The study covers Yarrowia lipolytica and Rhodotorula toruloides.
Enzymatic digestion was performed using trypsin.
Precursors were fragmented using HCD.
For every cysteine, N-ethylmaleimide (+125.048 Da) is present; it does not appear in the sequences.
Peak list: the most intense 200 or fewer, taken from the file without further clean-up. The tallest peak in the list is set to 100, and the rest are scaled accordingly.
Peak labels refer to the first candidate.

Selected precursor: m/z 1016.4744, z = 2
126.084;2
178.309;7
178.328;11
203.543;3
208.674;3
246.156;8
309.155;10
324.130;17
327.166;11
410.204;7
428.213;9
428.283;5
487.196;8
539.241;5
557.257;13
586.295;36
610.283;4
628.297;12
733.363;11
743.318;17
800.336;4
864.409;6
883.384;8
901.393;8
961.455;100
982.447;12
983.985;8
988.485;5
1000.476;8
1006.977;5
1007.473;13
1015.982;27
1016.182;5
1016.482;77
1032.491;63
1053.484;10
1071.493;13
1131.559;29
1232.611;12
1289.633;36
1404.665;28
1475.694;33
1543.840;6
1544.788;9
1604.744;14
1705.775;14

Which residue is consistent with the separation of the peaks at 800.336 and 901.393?
A residue mass of 101.048, that of threonine (T), matches the observed gap of 101.057.

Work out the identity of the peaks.
246.156	y2 +AR
586.295	y5 +PNE
733.363	y6 +F
864.409	y7 +M
961.455	y8 +P
1032.491	y9 +A
1131.559	y10 +V
1232.611	y11 +T
1289.633	y12 +G
1404.665	y13 +D
1475.694	y14 +A
1604.744	y15 +E
1705.775	y16 +T
327.166	b3 +PTQ
428.213	b4 +T
557.257	b5 +E
628.297	b6 +A
743.318	b7 +D
800.336	b8 +G
901.393	b9 +T
1071.493	b11 +VA
309.155	b3-H2O
410.204	b4-H2O
539.241	b5-H2O
610.283	b6-H2O
883.384	b9-H2O
982.447	b10-H2O
1053.484	b11-H2O
1007.473	precursor-H2O^2
1016.482	precursor^2

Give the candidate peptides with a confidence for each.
{"PTQTEADGTVAPMFPNEAR": "99%"}

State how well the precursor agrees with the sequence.
The deviation from the calculated m/z of 1016.4757 is -1.2 ppm.

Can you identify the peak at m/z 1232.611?
The ion y11 accounts for m/z 1232.611: the last 11 residues (TVAPMFPNEAR), charge 1+.